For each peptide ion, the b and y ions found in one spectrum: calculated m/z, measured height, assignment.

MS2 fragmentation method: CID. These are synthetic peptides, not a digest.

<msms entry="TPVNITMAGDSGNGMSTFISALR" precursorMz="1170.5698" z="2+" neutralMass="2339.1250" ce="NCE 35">
<peakList>
<pt peak_mz="359.240" rel="1" ann="y3"/>
<pt peak_mz="412.219" rel="5" ann="b4"/>
<pt peak_mz="446.272" rel="24" ann="y4"/>
<pt peak_mz="525.303" rel="11" ann="b5"/>
<pt peak_mz="559.356" rel="11" ann="y5"/>
<pt peak_mz="626.351" rel="7" ann="b6"/>
<pt peak_mz="627.319" rel="3" ann="y12++"/>
<pt peak_mz="670.835" rel="1" ann="y13++"/>
<pt peak_mz="706.425" rel="21" ann="y6"/>
<pt peak_mz="728.348" rel="5" ann="y14++"/>
<pt peak_mz="756.859" rel="2" ann="y15++"/>
<pt peak_mz="757.391" rel="14" ann="b7"/>
<pt peak_mz="792.378" rel="8" ann="y16++"/>
<pt peak_mz="807.472" rel="15" ann="y7"/>
<pt peak_mz="828.428" rel="13" ann="b8"/>
<pt peak_mz="885.450" rel="5" ann="b9"/>
<pt peak_mz="894.504" rel="37" ann="y8"/>
<pt peak_mz="908.422" rel="4" ann="y18++"/>
<pt peak_mz="1000.477" rel="40" ann="b10"/>
<pt peak_mz="1025.545" rel="10" ann="y9"/>
<pt peak_mz="1071.520" rel="2" ann="y21++"/>
<pt peak_mz="1082.566" rel="32" ann="y10"/>
<pt peak_mz="1087.509" rel="8" ann="b11"/>
<pt peak_mz="1120.046" rel="2" ann="y22++"/>
<pt peak_mz="1144.530" rel="11" ann="b12"/>
<pt peak_mz="1196.609" rel="14" ann="y11"/>
<pt peak_mz="1253.631" rel="22" ann="y12"/>
<pt peak_mz="1258.573" rel="13" ann="b13"/>
<pt peak_mz="1315.595" rel="5" ann="b14"/>
<pt peak_mz="1340.663" rel="56" ann="y13"/>
<pt peak_mz="1446.635" rel="16" ann="b15"/>
<pt peak_mz="1455.690" rel="14" ann="y14"/>
<pt peak_mz="1512.711" rel="100" ann="y15"/>
<pt peak_mz="1533.667" rel="3" ann="b16"/>
<pt peak_mz="1583.748" rel="75" ann="y16"/>
<pt peak_mz="1714.789" rel="36" ann="y17"/>
<pt peak_mz="1781.783" rel="3" ann="b18"/>
<pt peak_mz="1815.836" rel="61" ann="y18"/>
<pt peak_mz="1894.867" rel="17" ann="b19"/>
<pt peak_mz="1928.920" rel="5" ann="y19"/>
<pt peak_mz="1981.899" rel="3" ann="b20"/>
</peakList>
</msms>

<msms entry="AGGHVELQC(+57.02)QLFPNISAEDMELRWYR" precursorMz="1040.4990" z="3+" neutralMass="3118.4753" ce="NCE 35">
<peakList>
<pt peak_mz="323.146" rel="6" ann="b4"/>
<pt peak_mz="397.227" rel="5" ann="y5++"/>
<pt peak_mz="422.215" rel="14" ann="b5"/>
<pt peak_mz="461.748" rel="3" ann="y6++"/>
<pt peak_mz="524.262" rel="6" ann="y3"/>
<pt peak_mz="527.269" rel="25" ann="y7++"/>
<pt peak_mz="551.257" rel="17" ann="b6"/>
<pt peak_mz="584.782" rel="8" ann="y8++"/>
<pt peak_mz="649.303" rel="2" ann="y9++"/>
<pt peak_mz="664.341" rel="20" ann="b7"/>
<pt peak_mz="670.824" rel="1" ann="b12++"/>
<pt peak_mz="684.822" rel="8" ann="y10++"/>
<pt peak_mz="728.338" rel="1" ann="y11++"/>
<pt peak_mz="776.372" rel="5" ann="b14++"/>
<pt peak_mz="792.400" rel="22" ann="b8"/>
<pt peak_mz="793.447" rel="12" ann="y5"/>
<pt peak_mz="841.901" rel="6" ann="y13++"/>
<pt peak_mz="876.430" rel="3" ann="b16++"/>
<pt peak_mz="890.428" rel="100" ann="y14++"/>
<pt peak_mz="922.489" rel="1" ann="y6"/>
<pt peak_mz="952.431" rel="6" ann="b9"/>
<pt peak_mz="963.962" rel="56" ann="y15++"/>
<pt peak_mz="976.470" rel="2" ann="b18++"/>
<pt peak_mz="1020.504" rel="9" ann="y16++"/>
<pt peak_mz="1053.530" rel="12" ann="y7"/>
<pt peak_mz="1080.489" rel="9" ann="b10"/>
<pt peak_mz="1084.533" rel="9" ann="y17++"/>
<pt peak_mz="1099.504" rel="2" ann="b20++"/>
<pt peak_mz="1164.025" rel="2" ann="b21++"/>
<pt peak_mz="1164.549" rel="72" ann="y18++"/>
<pt peak_mz="1168.557" rel="2" ann="y8"/>
<pt peak_mz="1193.573" rel="16" ann="b11"/>
<pt peak_mz="1220.567" rel="30" ann="b22++"/>
<pt peak_mz="1228.578" rel="43" ann="y19++"/>
<pt peak_mz="1285.120" rel="53" ann="y20++"/>
<pt peak_mz="1298.618" rel="2" ann="b23++"/>
<pt peak_mz="1340.642" rel="36" ann="b12"/>
<pt peak_mz="1349.641" rel="100" ann="y21++"/>
<pt peak_mz="1368.636" rel="2" ann="y10"/>
<pt peak_mz="1391.657" rel="5" ann="b24++"/>
<pt peak_mz="1437.694" rel="2" ann="b13"/>
<pt peak_mz="1455.669" rel="2" ann="y11"/>
<pt peak_mz="1473.189" rel="6" ann="b25++"/>
<pt peak_mz="1496.216" rel="1" ann="y24++"/>
<pt peak_mz="1664.821" rel="2" ann="b15"/>
</peakList>
</msms>

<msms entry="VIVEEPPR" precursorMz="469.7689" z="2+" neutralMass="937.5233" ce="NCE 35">
<peakList>
<pt peak_mz="175.119" rel="1" ann="y1"/>
<pt peak_mz="213.160" rel="39" ann="b2"/>
<pt peak_mz="312.228" rel="11" ann="b3"/>
<pt peak_mz="363.693" rel="36" ann="y6++"/>
<pt peak_mz="369.224" rel="30" ann="y3"/>
<pt peak_mz="420.235" rel="4" ann="y7++"/>
<pt peak_mz="441.271" rel="9" ann="b4"/>
<pt peak_mz="498.267" rel="20" ann="y4"/>
<pt peak_mz="570.313" rel="15" ann="b5"/>
<pt peak_mz="627.310" rel="33" ann="y5"/>
<pt peak_mz="726.378" rel="100" ann="y6"/>
</peakList>
</msms>

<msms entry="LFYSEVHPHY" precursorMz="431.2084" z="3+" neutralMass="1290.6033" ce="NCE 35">
<peakList>
<pt peak_mz="182.081" rel="2" ann="y1"/>
<pt peak_mz="261.160" rel="10" ann="b2"/>
<pt peak_mz="326.664" rel="4" ann="y5++"/>
<pt peak_mz="416.193" rel="3" ann="y3"/>
<pt peak_mz="516.233" rel="100" ann="y8++"/>
<pt peak_mz="589.767" rel="12" ann="y9++"/>
</peakList>
</msms>

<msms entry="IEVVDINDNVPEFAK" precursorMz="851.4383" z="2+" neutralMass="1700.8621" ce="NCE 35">
<peakList>
<pt peak_mz="243.134" rel="2" ann="b2"/>
<pt peak_mz="342.202" rel="8" ann="b3"/>
<pt peak_mz="365.218" rel="3" ann="y3"/>
<pt peak_mz="441.271" rel="4" ann="b4"/>
<pt peak_mz="494.261" rel="2" ann="y4"/>
<pt peak_mz="556.298" rel="6" ann="b5"/>
<pt peak_mz="573.793" rel="2" ann="y10++"/>
<pt peak_mz="591.314" rel="100" ann="y5"/>
<pt peak_mz="669.382" rel="10" ann="b6"/>
<pt peak_mz="680.841" rel="1" ann="y12++"/>
<pt peak_mz="690.382" rel="5" ann="y6"/>
<pt peak_mz="730.375" rel="10" ann="y13++"/>
<pt peak_mz="783.425" rel="3" ann="b7"/>
<pt peak_mz="804.425" rel="5" ann="y7"/>
<pt peak_mz="898.452" rel="4" ann="b8"/>
<pt peak_mz="919.452" rel="9" ann="y8"/>
<pt peak_mz="1012.495" rel="5" ann="b9"/>
<pt peak_mz="1033.495" rel="35" ann="y9"/>
<pt peak_mz="1111.563" rel="54" ann="b10"/>
<pt peak_mz="1146.579" rel="11" ann="y10"/>
<pt peak_mz="1261.606" rel="23" ann="y11"/>
<pt peak_mz="1337.658" rel="3" ann="b12"/>
<pt peak_mz="1360.674" rel="9" ann="y12"/>
<pt peak_mz="1459.743" rel="3" ann="y13"/>
<pt peak_mz="1484.727" rel="2" ann="b13"/>
<pt peak_mz="1555.764" rel="3" ann="b14"/>
</peakList>
</msms>

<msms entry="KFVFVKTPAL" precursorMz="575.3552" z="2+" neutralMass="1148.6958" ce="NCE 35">
<peakList>
<pt peak_mz="203.139" rel="5" ann="y2"/>
<pt peak_mz="276.171" rel="28" ann="b2"/>
<pt peak_mz="300.192" rel="52" ann="y3"/>
<pt peak_mz="311.192" rel="2" ann="b5++"/>
<pt peak_mz="314.705" rel="2" ann="y6++"/>
<pt peak_mz="375.239" rel="45" ann="b3"/>
<pt peak_mz="388.239" rel="2" ann="y7++"/>
<pt peak_mz="401.239" rel="32" ann="y4"/>
<pt peak_mz="425.763" rel="2" ann="b7++"/>
<pt peak_mz="437.773" rel="2" ann="y8++"/>
<pt peak_mz="474.289" rel="17" ann="b8++"/>
<pt peak_mz="509.808" rel="78" ann="b9++"/>
<pt peak_mz="511.308" rel="15" ann="y9++"/>
<pt peak_mz="522.307" rel="41" ann="b4"/>
<pt peak_mz="529.334" rel="69" ann="y5"/>
<pt peak_mz="621.376" rel="64" ann="b5"/>
<pt peak_mz="628.403" rel="39" ann="y6"/>
<pt peak_mz="749.471" rel="39" ann="b6"/>
<pt peak_mz="775.471" rel="98" ann="y7"/>
<pt peak_mz="850.519" rel="40" ann="b7"/>
<pt peak_mz="874.540" rel="98" ann="y8"/>
<pt peak_mz="1018.608" rel="2" ann="b9"/>
<pt peak_mz="1021.608" rel="100" ann="y9"/>
</peakList>
</msms>

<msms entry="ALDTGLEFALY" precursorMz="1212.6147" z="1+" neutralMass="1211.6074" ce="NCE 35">
<peakList>
<pt peak_mz="571.309" rel="2" ann="b6"/>
<pt peak_mz="642.313" rel="1" ann="y5"/>
<pt peak_mz="700.351" rel="7" ann="b7"/>
<pt peak_mz="847.420" rel="19" ann="b8"/>
<pt peak_mz="913.467" rel="2" ann="y8"/>
<pt peak_mz="918.457" rel="72" ann="b9"/>
<pt peak_mz="1031.541" rel="100" ann="b10"/>
</peakList>
</msms>

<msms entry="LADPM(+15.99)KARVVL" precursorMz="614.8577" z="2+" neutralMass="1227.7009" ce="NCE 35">
<peakList>
<pt peak_mz="300.155" rel="6" ann="b3"/>
<pt peak_mz="416.757" rel="1" ann="y7++"/>
<pt peak_mz="450.242" rel="4" ann="b8++"/>
<pt peak_mz="465.284" rel="100" ann="y8++"/>
<pt peak_mz="486.340" rel="6" ann="y4"/>
<pt peak_mz="499.776" rel="10" ann="b9++"/>
<pt peak_mz="522.797" rel="15" ann="y9++"/>
<pt peak_mz="544.244" rel="1" ann="b5"/>
<pt peak_mz="549.310" rel="54" ann="b10++"/>
<pt peak_mz="557.377" rel="15" ann="y5"/>
<pt peak_mz="558.316" rel="15" ann="y10++"/>
<pt peak_mz="685.472" rel="6" ann="y6"/>
<pt peak_mz="929.560" rel="9" ann="y8"/>
<pt peak_mz="998.545" rel="3" ann="b9"/>
<pt peak_mz="1044.587" rel="6" ann="y9"/>
</peakList>
</msms>

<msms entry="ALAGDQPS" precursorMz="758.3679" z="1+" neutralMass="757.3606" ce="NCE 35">
<peakList>
<pt peak_mz="313.187" rel="4" ann="b4"/>
<pt peak_mz="331.161" rel="5" ann="y3"/>
<pt peak_mz="428.214" rel="6" ann="b5"/>
<pt peak_mz="503.210" rel="4" ann="y5"/>
<pt peak_mz="556.273" rel="100" ann="b6"/>
<pt peak_mz="574.247" rel="21" ann="y6"/>
<pt peak_mz="653.325" rel="4" ann="b7"/>
</peakList>
</msms>

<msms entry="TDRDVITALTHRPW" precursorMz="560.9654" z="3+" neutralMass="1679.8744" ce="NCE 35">
<peakList>
<pt peak_mz="187.095" rel="2" ann="b3++"/>
<pt peak_mz="205.097" rel="13" ann="y1"/>
<pt peak_mz="294.143" rel="5" ann="b5++"/>
<pt peak_mz="298.159" rel="23" ann="y4++"/>
<pt peak_mz="302.150" rel="17" ann="y2"/>
<pt peak_mz="348.682" rel="24" ann="y5++"/>
<pt peak_mz="350.685" rel="3" ann="b6++"/>
<pt peak_mz="373.183" rel="2" ann="b3"/>
<pt peak_mz="401.209" rel="7" ann="b7++"/>
<pt peak_mz="405.224" rel="13" ann="y6++"/>
<pt peak_mz="436.727" rel="11" ann="b8++"/>
<pt peak_mz="440.743" rel="10" ann="y7++"/>
<pt peak_mz="458.251" rel="43" ann="y3"/>
<pt peak_mz="488.210" rel="11" ann="b4"/>
<pt peak_mz="491.267" rel="18" ann="y8++"/>
<pt peak_mz="493.269" rel="22" ann="b9++"/>
<pt peak_mz="543.793" rel="36" ann="b10++"/>
<pt peak_mz="547.809" rel="11" ann="y9++"/>
<pt peak_mz="587.278" rel="16" ann="b5"/>
<pt peak_mz="595.310" rel="74" ann="y4"/>
<pt peak_mz="597.343" rel="18" ann="y10++"/>
<pt peak_mz="612.323" rel="8" ann="b11++"/>
<pt peak_mz="654.857" rel="5" ann="y11++"/>
<pt peak_mz="690.373" rel="56" ann="b12++"/>
<pt peak_mz="696.358" rel="78" ann="y5"/>
<pt peak_mz="700.362" rel="24" ann="b6"/>
<pt peak_mz="732.907" rel="4" ann="y12++"/>
<pt peak_mz="738.900" rel="100" ann="b13++"/>
<pt peak_mz="790.421" rel="2" ann="y13++"/>
<pt peak_mz="801.410" rel="21" ann="b7"/>
<pt peak_mz="809.442" rel="20" ann="y6"/>
<pt peak_mz="872.447" rel="41" ann="b8"/>
<pt peak_mz="880.479" rel="10" ann="y7"/>
<pt peak_mz="981.526" rel="6" ann="y8"/>
<pt peak_mz="985.531" rel="12" ann="b9"/>
<pt peak_mz="1086.579" rel="6" ann="b10"/>
</peakList>
</msms>

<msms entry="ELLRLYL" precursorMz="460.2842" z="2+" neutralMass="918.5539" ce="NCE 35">
<peakList>
<pt peak_mz="132.102" rel="33" ann="y1"/>
<pt peak_mz="243.134" rel="13" ann="b2"/>
<pt peak_mz="295.165" rel="100" ann="y2"/>
<pt peak_mz="313.205" rel="7" ann="b5++"/>
<pt peak_mz="339.221" rel="7" ann="y5++"/>
<pt peak_mz="356.218" rel="57" ann="b3"/>
<pt peak_mz="394.737" rel="40" ann="b6++"/>
<pt peak_mz="395.763" rel="13" ann="y6++"/>
<pt peak_mz="408.249" rel="37" ann="y3"/>
<pt peak_mz="512.319" rel="7" ann="b4"/>
<pt peak_mz="564.350" rel="43" ann="y4"/>
<pt peak_mz="625.403" rel="13" ann="b5"/>
<pt peak_mz="677.434" rel="33" ann="y5"/>
<pt peak_mz="788.466" rel="47" ann="b6"/>
<pt peak_mz="790.519" rel="3" ann="y6"/>
</peakList>
</msms>

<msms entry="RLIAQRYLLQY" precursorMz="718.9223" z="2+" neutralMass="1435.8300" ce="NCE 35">
<peakList>
<pt peak_mz="310.140" rel="13" ann="y2"/>
<pt peak_mz="369.740" rel="40" ann="b6++"/>
<pt peak_mz="383.277" rel="13" ann="b3"/>
<pt peak_mz="451.272" rel="20" ann="b7++"/>
<pt peak_mz="454.314" rel="20" ann="b4"/>
<pt peak_mz="507.814" rel="33" ann="b8++"/>
<pt peak_mz="564.356" rel="60" ann="b9++"/>
<pt peak_mz="582.372" rel="27" ann="b5"/>
<pt peak_mz="628.385" rel="100" ann="b10++"/>
<pt peak_mz="738.473" rel="7" ann="b6"/>
<pt peak_mz="855.472" rel="13" ann="y6"/>
<pt peak_mz="983.531" rel="13" ann="y7"/>
<pt peak_mz="1054.568" rel="33" ann="y8"/>
<pt peak_mz="1167.652" rel="53" ann="y9"/>
<pt peak_mz="1280.736" rel="53" ann="y10"/>
</peakList>
</msms>

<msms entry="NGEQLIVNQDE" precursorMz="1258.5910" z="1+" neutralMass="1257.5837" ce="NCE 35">
<peakList>
<pt peak_mz="391.146" rel="2" ann="y3"/>
<pt peak_mz="429.173" rel="3" ann="b4"/>
<pt peak_mz="505.189" rel="8" ann="y4"/>
<pt peak_mz="542.257" rel="22" ann="b5"/>
<pt peak_mz="604.257" rel="19" ann="y5"/>
<pt peak_mz="655.341" rel="79" ann="b6"/>
<pt peak_mz="717.341" rel="32" ann="y6"/>
<pt peak_mz="754.409" rel="100" ann="b7"/>
<pt peak_mz="830.425" rel="21" ann="y7"/>
<pt peak_mz="868.452" rel="26" ann="b8"/>
<pt peak_mz="958.484" rel="22" ann="y8"/>
<pt peak_mz="996.511" rel="91" ann="b9"/>
<pt peak_mz="1087.527" rel="5" ann="y9"/>
<pt peak_mz="1111.538" rel="75" ann="b10"/>
<pt peak_mz="1144.548" rel="7" ann="y10"/>
</peakList>
</msms>